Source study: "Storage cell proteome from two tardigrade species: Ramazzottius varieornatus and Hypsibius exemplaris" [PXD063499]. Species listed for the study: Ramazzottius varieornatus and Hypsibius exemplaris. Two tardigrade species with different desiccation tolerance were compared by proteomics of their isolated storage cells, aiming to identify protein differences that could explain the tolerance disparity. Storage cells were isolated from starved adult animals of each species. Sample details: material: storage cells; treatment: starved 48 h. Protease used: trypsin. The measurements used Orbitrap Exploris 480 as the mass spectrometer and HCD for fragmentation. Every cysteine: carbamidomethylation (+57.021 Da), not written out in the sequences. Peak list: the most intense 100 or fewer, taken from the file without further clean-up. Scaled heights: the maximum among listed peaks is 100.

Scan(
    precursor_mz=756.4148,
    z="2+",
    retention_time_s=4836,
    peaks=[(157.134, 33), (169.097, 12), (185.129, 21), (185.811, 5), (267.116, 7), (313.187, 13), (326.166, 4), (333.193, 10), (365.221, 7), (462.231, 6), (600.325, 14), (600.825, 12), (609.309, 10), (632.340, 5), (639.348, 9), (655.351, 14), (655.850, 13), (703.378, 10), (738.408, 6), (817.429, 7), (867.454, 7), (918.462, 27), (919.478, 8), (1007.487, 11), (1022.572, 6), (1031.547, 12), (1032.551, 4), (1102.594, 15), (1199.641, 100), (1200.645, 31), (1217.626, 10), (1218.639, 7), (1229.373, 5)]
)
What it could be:
* ALQPAITNAAVEWK, 0.99
Mods: none
Calculated mass: 1510.8144 Da
Mass error: +0.4 ppm
Explained intensity: 78%
Protein match: VIT domain-containing protein (RvY_02204-1, A0A1D1UMP0)
Taxon: Ramazzottius varieornatus
Precursor neutral mass: 1510.815 Da
Order not shown by the fragments: A1-L2, A10-V11, W13-K14
Peak annotations:
y2	333.193
y3	462.231
y5	632.340
y6	703.378
y7	817.429
y8	918.462
y9	1031.547
y10	1102.594
y11	1199.641
y11^2	600.325
b2	185.129
b3	313.187
y12-H2O^2	655.351
a2	157.134
internal PA	169.097
y11^2 isotope	600.825
y12-H2O^2 isotope	655.850
y9 isotope	1032.551
y11 isotope	1200.645